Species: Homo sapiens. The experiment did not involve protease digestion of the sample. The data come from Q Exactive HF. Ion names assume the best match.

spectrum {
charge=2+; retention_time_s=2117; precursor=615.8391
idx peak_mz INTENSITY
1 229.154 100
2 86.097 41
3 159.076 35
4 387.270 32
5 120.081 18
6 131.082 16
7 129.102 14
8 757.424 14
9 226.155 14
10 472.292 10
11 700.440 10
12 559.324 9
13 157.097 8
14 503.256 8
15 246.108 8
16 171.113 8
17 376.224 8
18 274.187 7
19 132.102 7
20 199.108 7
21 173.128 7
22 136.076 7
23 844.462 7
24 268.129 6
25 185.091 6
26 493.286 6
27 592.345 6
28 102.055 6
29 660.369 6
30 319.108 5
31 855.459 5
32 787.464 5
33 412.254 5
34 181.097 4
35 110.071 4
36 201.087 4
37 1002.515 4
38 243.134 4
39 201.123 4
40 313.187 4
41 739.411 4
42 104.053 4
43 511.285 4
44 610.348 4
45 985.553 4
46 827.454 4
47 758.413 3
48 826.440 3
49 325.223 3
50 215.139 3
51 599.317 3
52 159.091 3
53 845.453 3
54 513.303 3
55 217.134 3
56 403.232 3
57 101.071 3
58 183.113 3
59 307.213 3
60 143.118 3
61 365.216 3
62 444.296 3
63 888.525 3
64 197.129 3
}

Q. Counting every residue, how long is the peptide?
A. It has 12 residues.

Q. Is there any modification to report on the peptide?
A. No, there is none to report.

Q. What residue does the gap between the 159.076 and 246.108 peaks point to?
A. The observed gap, 87.032, agrees with the residue mass of serine (S), 87.032.

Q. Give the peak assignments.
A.
y(1) +L	132.102
y(2) +P	229.154
y(3) +F	376.224
y(6) +PKV	700.440
y(7) +S	787.464
y(8) +T	888.525
y(9) +P	985.553
y(9)^2	493.286
b(2) +SA	159.076
b(3) +S	246.108
b(9)	855.459
b(10) +F	1002.515
a(2)	131.082
SP-CO internal	157.097
PT-CO internal	171.113
PT-H2O internal	181.097
SP internal	185.091
PT internal	199.108
PK internal	226.155
SPK internal	313.187
PKV internal	325.223
SPKV internal	412.254
PKVF internal	472.292
PTSPK internal	511.285
L/I immonium	86.097
F immonium	120.081

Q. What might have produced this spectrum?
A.
#1 SASPTSPKVFPL, probability 0.99

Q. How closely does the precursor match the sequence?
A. Calc. m/z 615.8401, error -1.6 ppm.

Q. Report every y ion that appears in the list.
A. y1, y2, y3, y6, y7, y8 and y9.

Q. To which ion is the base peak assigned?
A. m/z 229.154 = y(2); the last 2 residues (PL), charge 1+.